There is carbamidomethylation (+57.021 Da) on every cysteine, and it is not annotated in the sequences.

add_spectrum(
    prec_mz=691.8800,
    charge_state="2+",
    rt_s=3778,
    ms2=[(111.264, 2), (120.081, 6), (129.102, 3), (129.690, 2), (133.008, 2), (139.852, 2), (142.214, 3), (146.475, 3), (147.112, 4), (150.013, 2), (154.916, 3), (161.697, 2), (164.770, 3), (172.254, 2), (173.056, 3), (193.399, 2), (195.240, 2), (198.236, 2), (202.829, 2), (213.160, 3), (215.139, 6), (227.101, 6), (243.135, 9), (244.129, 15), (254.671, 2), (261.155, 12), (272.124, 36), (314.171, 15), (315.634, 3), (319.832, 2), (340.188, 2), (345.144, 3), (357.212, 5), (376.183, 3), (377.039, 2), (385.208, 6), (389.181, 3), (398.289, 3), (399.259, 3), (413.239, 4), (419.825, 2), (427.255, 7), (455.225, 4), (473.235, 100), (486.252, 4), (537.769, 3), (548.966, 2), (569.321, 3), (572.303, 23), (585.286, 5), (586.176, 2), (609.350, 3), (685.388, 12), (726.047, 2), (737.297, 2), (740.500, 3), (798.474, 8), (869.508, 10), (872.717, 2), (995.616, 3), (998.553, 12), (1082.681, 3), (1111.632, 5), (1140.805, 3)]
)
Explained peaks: 147.112 = y(1), 261.155 = y(3), 376.183 = y(4), 473.235 = y(5), 572.303 = y(6), 685.388 = y(7), 798.474 = y(8), 869.508 = y(9), 998.553 = y(10), 1111.632 = y(11), 173.056 = b(2), 272.124 = b(3), 385.208 = b(4), 585.286 = b(6), 129.102 = y(1)-H2O, 455.225 = y(5)-H2O, 244.129 = a(3), 357.212 = a(4), 213.160 = internal VI, 215.139 = internal IE-CO, 243.135 = internal IE, 314.171 = internal IEA, 413.239 = internal VIEA, 427.255 = internal IEAL
Sequence: N(+0.98)GVIEALLVPDGGK [secure]
Modifications: deamidation on N1; Monoisotopic mass: 1381.7453 Da; Precursor mass error: +0.1 ppm; Protein match: Dihydrolipoyllysine-residue succinyltransferase component of 2-oxoglutarate dehydrogenase complex, mitochondrial (DLST, P36957); Protein positions: 120-133; Organism: Homo sapiens

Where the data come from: The sample originates from Homo sapiens. Conditions of this sample: clinical group: histologically normal; time: adult; material: liver; extract: basic reversed-phase peptide fractionation; method: basic reversed-phase fractionation, LTQ Orbitrap Velos; fraction: 23. Fragment ions were generated by HCD.